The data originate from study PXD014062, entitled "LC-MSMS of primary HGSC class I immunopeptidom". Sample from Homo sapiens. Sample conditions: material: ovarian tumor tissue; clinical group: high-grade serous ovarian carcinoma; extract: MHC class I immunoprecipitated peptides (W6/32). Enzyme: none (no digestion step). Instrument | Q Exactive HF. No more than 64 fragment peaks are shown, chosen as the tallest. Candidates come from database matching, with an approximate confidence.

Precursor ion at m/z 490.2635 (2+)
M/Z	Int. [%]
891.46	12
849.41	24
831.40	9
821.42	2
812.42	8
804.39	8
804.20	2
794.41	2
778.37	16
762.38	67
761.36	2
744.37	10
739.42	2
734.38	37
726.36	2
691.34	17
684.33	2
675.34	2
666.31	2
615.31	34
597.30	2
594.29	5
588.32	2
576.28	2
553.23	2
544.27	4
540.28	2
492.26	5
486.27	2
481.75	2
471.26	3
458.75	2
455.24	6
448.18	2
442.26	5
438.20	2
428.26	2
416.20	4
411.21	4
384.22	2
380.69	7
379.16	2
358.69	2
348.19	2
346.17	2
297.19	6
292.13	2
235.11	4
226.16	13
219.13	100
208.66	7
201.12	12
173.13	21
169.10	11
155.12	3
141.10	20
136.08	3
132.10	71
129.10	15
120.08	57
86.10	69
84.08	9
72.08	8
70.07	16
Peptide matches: {"KPSFQSSAK": 0.35, "KEKDNFKA": 0.25}
The evidence is split between these peptides.
Neutral mass: 978.512 Da
What each peak is (first sequence): b7 (762.38); imm(F) (120.08); a7 (734.38); imm(P) (70.07); y1-H2O (129.10); b2 (226.16); y2-NH3 (201.12); b7-H2O (744.37); imm(K-NH3) (84.08); b5 (588.32); precursor-NH3^2 (481.75); b6 (675.34)